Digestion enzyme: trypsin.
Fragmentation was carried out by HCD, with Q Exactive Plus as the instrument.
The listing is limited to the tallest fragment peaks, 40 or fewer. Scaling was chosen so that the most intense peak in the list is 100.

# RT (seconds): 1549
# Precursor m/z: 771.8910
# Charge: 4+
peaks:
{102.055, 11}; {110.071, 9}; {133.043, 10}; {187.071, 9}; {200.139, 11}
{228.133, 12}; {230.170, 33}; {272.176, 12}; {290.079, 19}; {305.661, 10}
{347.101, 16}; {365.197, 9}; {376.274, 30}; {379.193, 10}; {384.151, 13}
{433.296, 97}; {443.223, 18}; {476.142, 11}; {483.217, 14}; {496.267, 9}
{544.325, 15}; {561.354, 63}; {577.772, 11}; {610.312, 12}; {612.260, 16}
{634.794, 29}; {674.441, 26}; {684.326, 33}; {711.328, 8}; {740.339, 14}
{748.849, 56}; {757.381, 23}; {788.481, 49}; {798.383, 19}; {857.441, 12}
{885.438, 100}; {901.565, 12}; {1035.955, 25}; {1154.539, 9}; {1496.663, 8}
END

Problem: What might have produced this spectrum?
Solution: [+229.1629]-EHNFQPGDNVEVC[+57.0215]EGELINLQGK[+229.1629]
Est. probability: 99%
Could also be: n/a

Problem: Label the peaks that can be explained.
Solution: 376.27 y1, 433.30 y2, 561.35 y3, 674.44 y4, 788.48 y5, 901.57 y6, 496.27 b2, 610.31 b3, 305.66 b3++, 757.38 b4, 379.19 b4++, 885.44 b5, 443.22 b5++, 1154.54 b8, 577.77 b8++, 634.79 b9++, 684.33 b10++, 748.85 b11++, 798.38 b12++, 1035.96 b16++, 544.33 y3-NH3, 740.34 b11-NH3++, 857.44 a5, 187.07 internal-EG, 200.14 internal-IN-CO, 228.13 internal-IN, 290.08 internal-C[+57.0215]E, 347.10 internal-C[+57.0215]EG, 384.15 internal-PGDN, 476.14 internal-C[+57.0215]EGE, 483.22 internal-PGDNV, 612.26 internal-PGDNVE, 102.06 E immonium, 110.07 H immonium, 133.04 C(cam) immonium, 230.17 cleaved tag

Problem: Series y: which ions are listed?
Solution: y1, y2, y3, y4, y5 and y6.

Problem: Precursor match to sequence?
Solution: The error is -1.3 ppm relative to the theoretical m/z of 771.8920.